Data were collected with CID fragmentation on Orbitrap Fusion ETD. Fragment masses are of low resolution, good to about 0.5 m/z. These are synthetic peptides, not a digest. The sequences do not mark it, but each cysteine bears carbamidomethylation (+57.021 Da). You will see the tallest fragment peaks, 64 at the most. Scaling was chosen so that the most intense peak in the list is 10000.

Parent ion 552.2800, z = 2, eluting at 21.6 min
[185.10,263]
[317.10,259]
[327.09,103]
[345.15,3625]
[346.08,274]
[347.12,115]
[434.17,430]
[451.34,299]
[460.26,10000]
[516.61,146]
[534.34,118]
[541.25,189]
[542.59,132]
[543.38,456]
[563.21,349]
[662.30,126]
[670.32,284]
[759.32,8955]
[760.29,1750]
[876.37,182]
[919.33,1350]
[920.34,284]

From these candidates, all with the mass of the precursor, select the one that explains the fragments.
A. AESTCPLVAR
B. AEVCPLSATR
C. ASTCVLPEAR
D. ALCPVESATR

Option D, ALCPVESATR.

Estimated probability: 99%
Marked peaks: 460.26 y8²⁺; 759.32 y7; 345.15 b3; 760.29 y7 isotope; 919.33 y8; 543.38 precursor-H2O²⁺; 434.17 y4; 563.21 y5; 451.34 y8-H2O²⁺; 920.34 y8 isotope; 670.32 b6; 185.10 b2; 317.10 a3; 541.25 b5; 662.30 y6; 347.12 y3; 327.09 b3-H2O